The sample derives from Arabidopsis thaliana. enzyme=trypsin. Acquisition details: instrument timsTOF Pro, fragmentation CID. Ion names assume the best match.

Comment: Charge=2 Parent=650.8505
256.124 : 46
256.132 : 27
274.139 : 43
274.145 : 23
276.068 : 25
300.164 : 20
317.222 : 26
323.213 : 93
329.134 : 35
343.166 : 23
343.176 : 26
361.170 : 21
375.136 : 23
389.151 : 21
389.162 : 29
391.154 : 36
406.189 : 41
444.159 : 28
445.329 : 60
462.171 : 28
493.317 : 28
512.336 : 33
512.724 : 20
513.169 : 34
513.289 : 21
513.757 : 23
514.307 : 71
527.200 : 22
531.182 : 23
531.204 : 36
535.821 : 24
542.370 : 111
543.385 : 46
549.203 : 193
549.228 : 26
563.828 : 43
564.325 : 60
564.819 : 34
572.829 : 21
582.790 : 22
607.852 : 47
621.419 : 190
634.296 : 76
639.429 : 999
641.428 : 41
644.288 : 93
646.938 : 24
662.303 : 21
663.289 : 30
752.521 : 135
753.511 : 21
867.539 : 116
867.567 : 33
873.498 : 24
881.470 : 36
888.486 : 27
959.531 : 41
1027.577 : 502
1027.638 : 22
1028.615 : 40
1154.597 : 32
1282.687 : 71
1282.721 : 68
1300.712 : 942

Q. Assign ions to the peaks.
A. y6 at 639.429 | precursor at 1300.712 | y9 at 1027.577 | b5 at 549.203 | y7 at 752.521 | y8 at 867.539 | y5 at 542.370 | internal-PPK at 323.213 | b6-H2O at 644.288 | b3 at 274.139 | y10(2+) at 563.828 | b11 at 1154.597 | internal-PPKGL at 493.317 | internal-SVC[Carbamidomethyl]D at 462.171 | b3-H2O at 256.132 | y3 at 317.222 | internal-C[Carbamidomethyl]D at 276.068 | internal-VC[Carbamidomethyl]D at 375.136 | b5-H2O at 531.182 | internal-C[Carbamidomethyl]DI at 389.151

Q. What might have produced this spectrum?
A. SSVC[Carbamidomethyl]DIPPKGLK
Confidence: very strong

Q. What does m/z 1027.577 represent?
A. The peak at m/z 1027.577 comes from y9, that is, the last 9 residues (CDIPPKGLK), charge 1+.